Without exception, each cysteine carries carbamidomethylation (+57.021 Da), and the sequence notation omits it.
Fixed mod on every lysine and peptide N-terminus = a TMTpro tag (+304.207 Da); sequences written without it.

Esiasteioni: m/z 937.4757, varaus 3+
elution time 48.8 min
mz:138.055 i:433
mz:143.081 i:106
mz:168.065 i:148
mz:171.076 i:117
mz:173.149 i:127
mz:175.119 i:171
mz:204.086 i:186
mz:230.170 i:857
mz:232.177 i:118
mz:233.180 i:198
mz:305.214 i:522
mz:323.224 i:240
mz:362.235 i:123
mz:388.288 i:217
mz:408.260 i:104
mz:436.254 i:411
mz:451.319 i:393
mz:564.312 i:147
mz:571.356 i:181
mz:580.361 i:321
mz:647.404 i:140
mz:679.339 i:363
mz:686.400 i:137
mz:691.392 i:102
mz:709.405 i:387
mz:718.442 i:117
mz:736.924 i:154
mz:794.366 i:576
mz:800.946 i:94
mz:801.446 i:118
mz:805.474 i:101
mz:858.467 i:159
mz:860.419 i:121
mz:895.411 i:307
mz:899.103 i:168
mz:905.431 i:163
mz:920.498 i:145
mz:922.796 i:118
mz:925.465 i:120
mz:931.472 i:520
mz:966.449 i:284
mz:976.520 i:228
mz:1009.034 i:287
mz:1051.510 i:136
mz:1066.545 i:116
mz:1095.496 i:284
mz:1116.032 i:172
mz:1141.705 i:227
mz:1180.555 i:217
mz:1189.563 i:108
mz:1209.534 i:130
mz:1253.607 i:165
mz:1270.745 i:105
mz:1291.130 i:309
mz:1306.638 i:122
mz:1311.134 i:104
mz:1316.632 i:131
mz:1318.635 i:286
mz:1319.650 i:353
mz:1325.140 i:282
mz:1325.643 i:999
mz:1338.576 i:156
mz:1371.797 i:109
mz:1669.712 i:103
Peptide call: MQN[+0.9840]DTAENETTEKEEK [very strong]
Modified residues: deamidation on N3 | Theoretical neutral mass: 2809.4109 Da | Mass error: -2.0 ppm | Share of listed intensity explained: 49% | Backbone bonds with an ion: 15 of 15 | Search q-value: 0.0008 | Protein: Caldesmon (CALD1, Q05682) | Organism: Homo sapiens | Residues the ladder does not order: none
Assigned peaks: 305.214 whole tag; 408.260 a1; 436.254 b1; 451.319 y1; 564.312 b2; 571.356 y4++; 580.361 y2; 679.339 b3; 686.400 y6++; 691.392 y3-H2O; 709.405 y3; 736.924 y7++; 794.366 b4; 801.446 y8++; 858.467 y9++; 895.411 b5; 931.472 prec-H2O+++; 966.449 b6; 1009.034 y12++; 1051.510 b13++; 1066.545 y13++; 1095.496 b7; 1116.032 b14++; 1141.705 y4; 1180.555 b15++; 1209.534 b8; 1270.745 y5; 1338.576 b9; 1371.797 y6; 1669.712 b12

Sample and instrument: The sample was sourced from Homo sapiens. Digestion: trypsin. MS instrument: Orbitrap Exploris 480 | fragmentation: HCD.